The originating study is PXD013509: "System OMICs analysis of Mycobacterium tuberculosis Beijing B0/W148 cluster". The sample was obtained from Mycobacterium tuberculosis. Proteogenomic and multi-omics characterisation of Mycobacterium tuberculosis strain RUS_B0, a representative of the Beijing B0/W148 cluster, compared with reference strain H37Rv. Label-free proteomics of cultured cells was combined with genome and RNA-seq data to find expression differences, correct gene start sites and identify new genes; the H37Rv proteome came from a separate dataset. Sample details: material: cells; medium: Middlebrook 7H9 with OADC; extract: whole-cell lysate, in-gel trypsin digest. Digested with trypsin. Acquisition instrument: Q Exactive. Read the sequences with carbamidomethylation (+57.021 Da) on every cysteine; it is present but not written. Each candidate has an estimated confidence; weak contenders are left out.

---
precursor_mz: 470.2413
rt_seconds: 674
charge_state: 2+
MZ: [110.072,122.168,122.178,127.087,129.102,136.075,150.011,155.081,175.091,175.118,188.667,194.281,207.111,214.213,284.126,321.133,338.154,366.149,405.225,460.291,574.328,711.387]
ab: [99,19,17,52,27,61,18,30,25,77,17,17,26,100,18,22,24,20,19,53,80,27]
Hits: {"GGNHNALTR": "99%"}
Modifications: none; Precursor mass error: -0.2 ppm; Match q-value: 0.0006; Protein's organism: Mycobacterium tuberculosis; Residues the ladder does not order: G1-N3, A6-T8
Assignments:
110.072  immonium H
175.118  y1
338.154  a4
366.149  b4
460.291  y4
574.328  y5
711.387  y6